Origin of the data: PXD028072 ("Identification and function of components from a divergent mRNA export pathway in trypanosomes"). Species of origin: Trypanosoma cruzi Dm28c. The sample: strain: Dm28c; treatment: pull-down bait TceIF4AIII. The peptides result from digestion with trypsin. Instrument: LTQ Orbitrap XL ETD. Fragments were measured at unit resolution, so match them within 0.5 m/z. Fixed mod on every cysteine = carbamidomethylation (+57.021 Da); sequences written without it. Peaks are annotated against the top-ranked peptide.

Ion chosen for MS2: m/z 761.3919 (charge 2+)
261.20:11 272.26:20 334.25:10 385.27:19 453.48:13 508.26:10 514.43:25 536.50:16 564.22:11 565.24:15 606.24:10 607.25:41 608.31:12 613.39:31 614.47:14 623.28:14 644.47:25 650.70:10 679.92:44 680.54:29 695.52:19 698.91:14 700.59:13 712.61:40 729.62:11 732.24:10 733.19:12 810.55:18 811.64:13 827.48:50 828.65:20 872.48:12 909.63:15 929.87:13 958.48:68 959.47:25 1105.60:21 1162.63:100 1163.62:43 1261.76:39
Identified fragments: y2 (272.26) | y3 (385.27) | y4 (514.43) | y5 (613.39) | y6 (712.61) | y7 (827.48) | y8 (958.48) | y9 (1105.60) | y10 (1162.63) | y11 (1261.76) | y12++ (679.92) | b2 (261.20) | b5 (564.22) | b8 (909.63) | a5 (536.50) | b6 or y6-NH3 (695.52) | b7 or y7-NH3 (810.55) | y5 isotope (614.47) | y7 isotope (828.65) | y8 isotope (959.47) | y10 isotope (1163.62)
Call: YPVGFMDVVEIPR (99%)
Modifications: none
Elemental formula: C71H108N16O19S
Monoisotopic mass: 1520.7697 Da
Intensity explained: 69%
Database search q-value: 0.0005